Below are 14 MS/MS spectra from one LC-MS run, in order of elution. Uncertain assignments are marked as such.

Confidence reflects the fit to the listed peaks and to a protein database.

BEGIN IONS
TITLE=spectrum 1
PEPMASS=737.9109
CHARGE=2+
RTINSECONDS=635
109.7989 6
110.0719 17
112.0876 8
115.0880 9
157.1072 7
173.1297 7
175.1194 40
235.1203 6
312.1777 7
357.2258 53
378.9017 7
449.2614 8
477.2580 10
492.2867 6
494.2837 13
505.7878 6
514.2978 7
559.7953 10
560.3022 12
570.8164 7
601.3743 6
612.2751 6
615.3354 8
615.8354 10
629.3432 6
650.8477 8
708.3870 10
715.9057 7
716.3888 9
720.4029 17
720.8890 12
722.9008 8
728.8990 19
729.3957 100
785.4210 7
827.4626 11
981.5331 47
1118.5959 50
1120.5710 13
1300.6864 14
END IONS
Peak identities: 175.1194 y1, 785.4210 y7, 981.5331 y9, 1118.5959 y10, 559.7953 y10(2+), 357.2258 b3, 494.2837 b4, 827.4626 b7, 514.2978 b9(2+), 615.3354 b11(2+), 1300.6864 b12, 650.8477 b12(2+), 157.1072 y1-H2O, 629.3432 y11-NH3(2+), 477.2580 b4-NH3, 505.7878 b9-NH3(2+), 570.8164 b10-H2O(2+), 173.1297 a2, 728.8990 precursor-H2O(2+), 729.3957 precursor-NH3(2+), 235.1203 int. HP, 110.0719 immonium H, 112.0876 immonium R-NH3, 560.3022 y10(2+) M+1, 615.8354 b11(2+) M+1
Peptide matches: {"SIRHPVHVTMAAR": "99%"}

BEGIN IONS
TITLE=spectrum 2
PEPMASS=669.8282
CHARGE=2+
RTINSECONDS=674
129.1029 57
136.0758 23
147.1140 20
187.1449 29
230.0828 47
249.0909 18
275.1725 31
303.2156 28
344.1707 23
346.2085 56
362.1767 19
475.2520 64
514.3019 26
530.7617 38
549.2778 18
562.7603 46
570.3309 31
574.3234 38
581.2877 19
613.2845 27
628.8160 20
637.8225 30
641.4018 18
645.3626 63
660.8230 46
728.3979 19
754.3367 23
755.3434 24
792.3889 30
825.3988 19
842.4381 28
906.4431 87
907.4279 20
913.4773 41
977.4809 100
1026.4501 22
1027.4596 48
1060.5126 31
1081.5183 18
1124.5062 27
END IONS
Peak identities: 147.1140 y1, 275.1725 y3, 346.2085 y4, 475.2520 y5, 574.3234 y6, 645.3626 y7, 977.4809 y10, 1124.5062 y11, 562.7603 y11(2+), 613.2845 y12(2+), 362.1767 b3, 129.1029 y1-H2O, 1060.5126 y11-CH4SO, 530.7617 y11-CH4SO(2+), 581.2877 y12-CH4SO(2+), 344.1707 b3-H2O, 187.1449 a2, 660.8230 precursor-H2O(2+), 249.0909 int. TM[+15.9949]
Peptide matches: {"LTM[+15.9949]SNMAVEAGAK": "99%"}

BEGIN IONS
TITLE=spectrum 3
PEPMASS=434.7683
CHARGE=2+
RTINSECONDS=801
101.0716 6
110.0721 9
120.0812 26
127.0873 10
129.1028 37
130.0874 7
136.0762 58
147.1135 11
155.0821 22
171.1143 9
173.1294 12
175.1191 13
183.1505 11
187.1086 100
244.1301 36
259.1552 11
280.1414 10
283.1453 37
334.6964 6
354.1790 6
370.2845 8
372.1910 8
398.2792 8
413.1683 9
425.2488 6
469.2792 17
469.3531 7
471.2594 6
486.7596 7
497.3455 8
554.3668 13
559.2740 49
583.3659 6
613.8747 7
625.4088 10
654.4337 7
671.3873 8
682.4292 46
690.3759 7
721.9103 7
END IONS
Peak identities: 187.1086 y2, 244.1301 y3, 372.1910 y5, 471.2594 y6, 398.2792 b4, 497.3455 b5, 554.3668 b6, 625.4088 b7, 682.4292 b8, 370.2845 a4, 469.3531 a5, 654.4337 a8
Peptide matches: {"KVAVVGAGPA": "99%"}

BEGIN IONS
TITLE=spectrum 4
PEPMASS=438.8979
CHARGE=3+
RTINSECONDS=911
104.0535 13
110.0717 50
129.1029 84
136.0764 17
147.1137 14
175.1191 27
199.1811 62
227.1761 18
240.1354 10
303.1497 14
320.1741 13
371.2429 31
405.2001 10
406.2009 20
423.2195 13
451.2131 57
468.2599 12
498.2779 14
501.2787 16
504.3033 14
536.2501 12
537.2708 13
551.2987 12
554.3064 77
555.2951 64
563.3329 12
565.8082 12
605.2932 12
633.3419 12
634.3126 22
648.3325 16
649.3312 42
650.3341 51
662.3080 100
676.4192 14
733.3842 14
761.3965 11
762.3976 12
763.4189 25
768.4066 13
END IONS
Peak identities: 175.1191 y1, 371.2429 y3, 554.3064 y5, 320.1741 b2, 451.2131 b3, 605.2932 b5, 303.1497 b5(2+), 662.3080 b6, 537.2708 y5-NH3, 423.2195 a3, 634.3126 a6, 104.0535 immonium M, 136.0764 immonium Y
Peptide matches: {"RYMPGGVNS[-18.0106]PVR": "85%", "something else": "15%"}

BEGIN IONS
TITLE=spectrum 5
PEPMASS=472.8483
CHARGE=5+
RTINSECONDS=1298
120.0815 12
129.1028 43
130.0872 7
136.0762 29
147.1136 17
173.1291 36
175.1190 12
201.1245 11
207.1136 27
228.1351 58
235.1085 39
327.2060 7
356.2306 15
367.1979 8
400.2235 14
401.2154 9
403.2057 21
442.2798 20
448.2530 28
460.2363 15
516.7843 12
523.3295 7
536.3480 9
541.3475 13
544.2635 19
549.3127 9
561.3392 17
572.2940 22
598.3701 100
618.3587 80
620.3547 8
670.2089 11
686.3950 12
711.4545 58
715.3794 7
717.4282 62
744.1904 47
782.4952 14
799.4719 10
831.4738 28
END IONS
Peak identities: 175.1190 y1, 401.2154 y3, 715.3794 y6, 460.2363 y8(2+), 516.7843 y9(2+), 544.2635 b10(2+), 572.2940 y10-NH3(2+), 120.0815 immonium F, 136.0762 immonium Y
Peptide matches: {"KT[-18.0106]PERDGYSAIQLGFGEKPER": "10%", "KTPERDGYS[-18.0106]AIQLGFGEKPER": "10%", "KTPERD[-18.0106]GYSAIQLGFGEKPER": "10%", "KTPE[-18.0106]RDGYSAIQLGFGEKPER": "5%", "something else": "65%"}
Too few site-determining ions to place the modification firmly.

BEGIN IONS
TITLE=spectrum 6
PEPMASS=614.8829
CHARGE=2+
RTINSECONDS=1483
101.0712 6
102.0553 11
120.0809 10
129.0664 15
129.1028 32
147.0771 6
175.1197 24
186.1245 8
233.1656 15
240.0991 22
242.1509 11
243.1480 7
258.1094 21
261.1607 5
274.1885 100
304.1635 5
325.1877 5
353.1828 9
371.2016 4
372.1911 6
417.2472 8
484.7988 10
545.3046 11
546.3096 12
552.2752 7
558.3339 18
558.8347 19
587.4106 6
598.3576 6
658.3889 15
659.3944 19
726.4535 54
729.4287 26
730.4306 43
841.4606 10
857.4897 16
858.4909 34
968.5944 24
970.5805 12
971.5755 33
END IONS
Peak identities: 175.1197 y1, 274.1885 y2, 726.4535 y6, 968.5944 y9, 484.7988 y9(2+), 558.3339 y10(2+), 261.1607 b2, 243.1480 b2-H2O, 233.1656 a2, 102.0553 immonium E, 120.0809 immonium F, 558.8347 y10(2+) M+1
Peptide matches: {"IFGGKPELLVR": "90%"}

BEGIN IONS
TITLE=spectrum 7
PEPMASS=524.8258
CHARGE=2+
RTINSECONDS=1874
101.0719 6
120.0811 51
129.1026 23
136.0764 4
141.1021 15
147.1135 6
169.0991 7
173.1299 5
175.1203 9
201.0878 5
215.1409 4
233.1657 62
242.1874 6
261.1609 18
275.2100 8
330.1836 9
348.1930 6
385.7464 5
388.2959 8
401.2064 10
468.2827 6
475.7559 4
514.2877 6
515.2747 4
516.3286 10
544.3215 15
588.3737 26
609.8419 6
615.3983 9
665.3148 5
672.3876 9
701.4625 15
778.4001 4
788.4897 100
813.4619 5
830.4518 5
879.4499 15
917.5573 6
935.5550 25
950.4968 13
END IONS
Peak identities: 147.1135 y1, 275.2100 y2, 388.2959 y3, 588.3737 y5, 701.4625 y6, 788.4897 y7, 935.5550 y8, 468.2827 y8(2+), 261.1609 b2, 348.1930 b3, 129.1026 y1-H2O, 385.7464 y7-H2O(2+), 917.5573 y8-H2O, 330.1836 b3-H2O, 233.1657 a2, 201.0878 int. AE, 242.1874 int. LK, 401.2064 int. SIAE, 120.0811 immonium F
Peptide matches: {"LFSIAELKK": "99%"}

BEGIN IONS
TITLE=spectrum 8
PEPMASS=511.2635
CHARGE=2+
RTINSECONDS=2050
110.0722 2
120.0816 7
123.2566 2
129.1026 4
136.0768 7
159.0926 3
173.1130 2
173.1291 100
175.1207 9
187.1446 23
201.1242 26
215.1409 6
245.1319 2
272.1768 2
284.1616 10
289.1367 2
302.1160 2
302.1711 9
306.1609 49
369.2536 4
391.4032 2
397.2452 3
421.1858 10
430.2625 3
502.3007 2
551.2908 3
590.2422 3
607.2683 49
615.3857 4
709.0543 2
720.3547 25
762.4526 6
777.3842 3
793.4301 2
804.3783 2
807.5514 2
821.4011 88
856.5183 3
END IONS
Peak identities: 175.1207 y1, 306.1609 y2, 421.1858 y3, 607.2683 y4, 720.3547 y5, 821.4011 y6, 201.1242 b2, 302.1711 b3, 289.1367 y2-NH3, 590.2422 y4-NH3, 804.3783 y6-NH3, 284.1616 b3-H2O, 397.2452 b4-H2O, 173.1291 a2, 187.1446 int. IT-CO, 215.1409 int. IT, 302.1160 int. WD, 159.0926 immonium W
Peptide matches: {"SITLWDMR": "99%"}

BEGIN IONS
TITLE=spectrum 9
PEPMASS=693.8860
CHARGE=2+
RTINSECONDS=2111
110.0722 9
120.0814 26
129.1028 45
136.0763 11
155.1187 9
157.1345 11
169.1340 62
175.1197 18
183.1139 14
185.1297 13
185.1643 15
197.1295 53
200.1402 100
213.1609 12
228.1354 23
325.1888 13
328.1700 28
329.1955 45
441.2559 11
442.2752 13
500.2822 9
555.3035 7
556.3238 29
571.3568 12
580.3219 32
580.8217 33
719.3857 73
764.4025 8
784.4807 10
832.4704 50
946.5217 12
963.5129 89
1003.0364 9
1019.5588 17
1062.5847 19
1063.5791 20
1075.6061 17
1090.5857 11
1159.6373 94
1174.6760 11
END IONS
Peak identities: 175.1197 y1, 329.1955 y3, 442.2752 y4, 556.3238 y5, 719.3857 y6, 832.4704 y7, 963.5129 y8, 1062.5847 y9, 1159.6373 y10, 580.3219 y10(2+), 228.1354 b2, 325.1888 b3, 555.3035 b5, 200.1402 a2, 169.1340 int. PV-CO, 197.1295 int. PV, 328.1700 int. PVM, 441.2559 int. LPVM, 136.0763 immonium Y, 580.8217 y10(2+) M+1, 1063.5791 y9 M+1
Peptide matches: {"NLPVMLYNIPGR": "99%"}

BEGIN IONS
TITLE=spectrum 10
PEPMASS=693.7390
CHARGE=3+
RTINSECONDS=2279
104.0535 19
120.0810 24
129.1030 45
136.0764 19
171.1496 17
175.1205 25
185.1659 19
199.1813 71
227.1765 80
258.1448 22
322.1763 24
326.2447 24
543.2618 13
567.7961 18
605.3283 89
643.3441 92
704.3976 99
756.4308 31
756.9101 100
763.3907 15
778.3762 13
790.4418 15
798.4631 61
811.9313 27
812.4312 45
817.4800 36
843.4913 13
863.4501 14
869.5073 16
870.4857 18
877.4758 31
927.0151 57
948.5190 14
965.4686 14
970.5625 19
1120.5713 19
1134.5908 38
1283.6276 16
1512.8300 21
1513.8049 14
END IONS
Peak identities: 175.1205 y1, 643.3441 y5, 322.1763 y5(2+), 756.4308 y6, 869.5073 y7, 970.5625 y8, 1512.8300 y12, 756.9101 y12(2+), 877.4758 y14(2+), 927.0151 y15(2+), 227.1765 b2, 326.2447 b3, 811.9313 y13-H2O(2+), 812.4312 y13-NH3(2+), 199.1813 a2, 543.2618 int. PW[+15.9949]DK
Peptide matches: {"LLVIQPW[+15.9949]DKTILPEIER": "65%", "LLVIQP[+15.9949]WDKTILPEIER": "5%", "something else": "30%"}
Too few site-determining ions to place the modification firmly.

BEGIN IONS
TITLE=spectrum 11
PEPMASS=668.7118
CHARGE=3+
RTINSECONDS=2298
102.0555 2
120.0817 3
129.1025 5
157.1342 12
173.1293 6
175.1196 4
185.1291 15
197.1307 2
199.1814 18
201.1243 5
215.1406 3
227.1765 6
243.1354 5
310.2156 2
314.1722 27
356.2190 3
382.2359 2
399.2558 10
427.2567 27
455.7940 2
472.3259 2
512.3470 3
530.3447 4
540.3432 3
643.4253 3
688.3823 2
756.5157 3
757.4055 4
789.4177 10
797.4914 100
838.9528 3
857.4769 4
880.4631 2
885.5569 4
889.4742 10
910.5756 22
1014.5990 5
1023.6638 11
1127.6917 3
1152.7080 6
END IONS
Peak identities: none made
Peptide matches: unidentified

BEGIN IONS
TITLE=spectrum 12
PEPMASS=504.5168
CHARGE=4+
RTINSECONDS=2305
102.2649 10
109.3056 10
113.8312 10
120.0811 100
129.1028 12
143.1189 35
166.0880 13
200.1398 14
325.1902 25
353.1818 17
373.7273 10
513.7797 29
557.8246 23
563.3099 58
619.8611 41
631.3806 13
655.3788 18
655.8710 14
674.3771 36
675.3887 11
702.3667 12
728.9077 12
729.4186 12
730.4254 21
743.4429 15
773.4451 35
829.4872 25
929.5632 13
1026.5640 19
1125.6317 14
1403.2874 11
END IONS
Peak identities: 674.3771 y5, 773.4451 y6, 1026.5640 y9, 513.7797 y9(2+), 1125.6317 y10, 563.3099 y10(2+), 619.8611 y11(2+), 655.3788 y12(2+), 728.9077 y13(2+), 129.1028 y1-H2O, 353.1818 int. VD[-18.0106]GV, 120.0811 immonium F
Peptide matches: {"GGDDTLFALVD[-18.0106]GVVSFHRK": "40%", "something else": "60%"}

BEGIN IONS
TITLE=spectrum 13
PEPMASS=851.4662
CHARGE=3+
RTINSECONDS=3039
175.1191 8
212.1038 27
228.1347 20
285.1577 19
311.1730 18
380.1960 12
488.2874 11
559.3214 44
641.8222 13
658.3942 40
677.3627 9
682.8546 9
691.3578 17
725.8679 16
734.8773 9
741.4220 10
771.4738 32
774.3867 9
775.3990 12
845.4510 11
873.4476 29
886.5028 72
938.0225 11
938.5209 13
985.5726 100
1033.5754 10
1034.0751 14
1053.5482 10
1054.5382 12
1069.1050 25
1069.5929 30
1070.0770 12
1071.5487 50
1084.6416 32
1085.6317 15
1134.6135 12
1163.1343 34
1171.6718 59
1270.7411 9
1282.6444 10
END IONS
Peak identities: 175.1191 y1, 488.2874 y4, 559.3214 y5, 658.3942 y6, 771.4738 y7, 886.5028 y8, 985.5726 y9, 1084.6416 y10, 1171.6718 y11, 1270.7411 y12, 741.4220 y14(2+), 1033.5754 y19(2+), 1069.1050 y20(2+), 1134.6135 y21(2+), 1163.1343 y22(2+), 228.1347 b2, 285.1577 b3, 774.3867 b7, 873.4476 b8, 1071.5487 b10, 1282.6444 b12, 641.8222 b12(2+), 691.3578 b13(2+), 734.8773 b14(2+), 1053.5482 b10-H2O, 682.8546 b13-NH3(2+), 725.8679 b14-H2O(2+), 775.3990 b15-H2O(2+), 845.4510 precursor-H2O(3+), 212.1038 int. PN, 311.1730 int. PNV, 1034.0751 y19(2+) M+1
Peptide matches: {"LNGMAMRVPTPNVSVVDLVAELAR": "99%"}

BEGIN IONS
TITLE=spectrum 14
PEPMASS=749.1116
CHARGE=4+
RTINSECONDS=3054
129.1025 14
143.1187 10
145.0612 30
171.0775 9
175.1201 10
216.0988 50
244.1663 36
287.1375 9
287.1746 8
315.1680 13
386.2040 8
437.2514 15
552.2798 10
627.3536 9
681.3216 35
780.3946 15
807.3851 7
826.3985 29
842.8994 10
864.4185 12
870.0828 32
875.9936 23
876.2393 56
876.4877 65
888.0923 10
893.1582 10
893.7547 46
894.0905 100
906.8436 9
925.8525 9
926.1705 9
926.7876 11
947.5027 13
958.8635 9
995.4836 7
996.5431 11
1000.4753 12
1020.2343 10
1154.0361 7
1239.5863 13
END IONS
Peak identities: 175.1201 y1, 437.2514 y3, 552.2798 y4, 681.3216 y5, 780.3946 y6, 995.4836 y8, 1154.0361 y21(2+), 145.0612 b2, 216.0988 b3, 315.1680 b4, 386.2040 b5, 864.4185 y7-NH3, 287.1746 a4
Peptide matches: {"SGAVAMGLSAINLYIGQAAGDNTVEDYVR, carrying a potassium ion in place of a proton (+37.956 Da) at an undetermined site": "40%", "something else": "60%"}

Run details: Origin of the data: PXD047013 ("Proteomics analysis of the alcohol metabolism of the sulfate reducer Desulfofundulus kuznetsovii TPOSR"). Taxon: Desulfofundulus sp. TPOSR. The study asks which enzymes a newly isolated thermophilic sulfate reducer uses to oxidise methanol, since its methyl transferase operon is incomplete. Cells were grown with sulfate and methanol, ethanol or lactate as electron donor, in medium with or without cobalt and vitamin B12, and whole-cell proteomes were compared by label-free quantification. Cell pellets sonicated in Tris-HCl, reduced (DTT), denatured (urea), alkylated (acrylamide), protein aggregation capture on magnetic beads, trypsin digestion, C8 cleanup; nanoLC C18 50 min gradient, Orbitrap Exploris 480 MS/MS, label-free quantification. Proteolysis was carried out with trypsin. Acquisition: HCD on Orbitrap Exploris 480.